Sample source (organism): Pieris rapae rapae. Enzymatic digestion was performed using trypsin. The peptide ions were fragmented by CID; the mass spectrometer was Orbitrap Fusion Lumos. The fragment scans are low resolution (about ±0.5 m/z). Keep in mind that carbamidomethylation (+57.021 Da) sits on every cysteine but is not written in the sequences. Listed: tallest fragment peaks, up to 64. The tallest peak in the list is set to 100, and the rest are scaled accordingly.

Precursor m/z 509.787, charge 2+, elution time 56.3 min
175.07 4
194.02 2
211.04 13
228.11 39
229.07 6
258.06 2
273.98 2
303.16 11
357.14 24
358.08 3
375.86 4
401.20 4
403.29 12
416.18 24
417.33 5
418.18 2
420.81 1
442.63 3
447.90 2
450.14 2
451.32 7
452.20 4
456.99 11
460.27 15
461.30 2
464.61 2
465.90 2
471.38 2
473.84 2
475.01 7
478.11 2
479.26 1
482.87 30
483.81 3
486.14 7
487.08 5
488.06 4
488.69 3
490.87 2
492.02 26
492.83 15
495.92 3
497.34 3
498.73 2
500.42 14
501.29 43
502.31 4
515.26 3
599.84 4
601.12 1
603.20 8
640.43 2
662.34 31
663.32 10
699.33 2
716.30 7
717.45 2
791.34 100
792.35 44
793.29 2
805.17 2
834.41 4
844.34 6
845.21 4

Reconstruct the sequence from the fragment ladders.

Converting the precursor at m/z 509.787 (2+) to neutral mass gives 1017.559 Da.

The y series goes from the C-terminus, and its starting value is water plus a proton (19.018):
y1 175.07: +156.05 = R
y2 303.16: +128.09 = K/Q
y3 416.18: +113.02 = L/I
y4 515.26: +99.08 = V
y5 662.34: +147.08 = F
y6 791.34: +129.00 = E
From the last y ion to the intact peptide (MH+): 227.23 = a gap that could be A + R, or K/Q + V, or L/I + N

b ladder (N-terminus first), start = proton (1.007):
b2 228.11: +227.10 = a gap that could be A + R, or K/Q + V, or L/I + N
b3 357.14: +129.03 = E
b5 603.20: +246.06 = a gap that could be D + M, or F + V, or M(+15.99) + V
b6 716.30: +113.10 = L/I
b7 844.34: +128.04 = K/Q
MH+ minus water minus the last b ion: 156.22 = R

Together the steps give [gap 227.10]EFVL(K/Q)R, with each open stretch written as its mass. I and L are not distinguished.

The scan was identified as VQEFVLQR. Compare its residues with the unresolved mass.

227.10: VQ, 227.127 by calculation
Peptide mass: 1017.561 Da (calculated).

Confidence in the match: 99%
Fragment ions:
175.07: y1+
211.04: b2-NH3+
228.11: b2+
303.16: y2+
357.14: b3+
358.08: b3+ M+1
416.18: y3+
417.33: y3+ M+1
460.27: y7++
486.14: b4-H2O+
515.26: y4+
603.20: b5+
662.34: y5+
663.32: y5+ M+1
699.33: b6-NH3+
716.30: b6+
717.45: b6+ M+1
791.34: y6+
792.35: y6+ M+1
844.34: b7+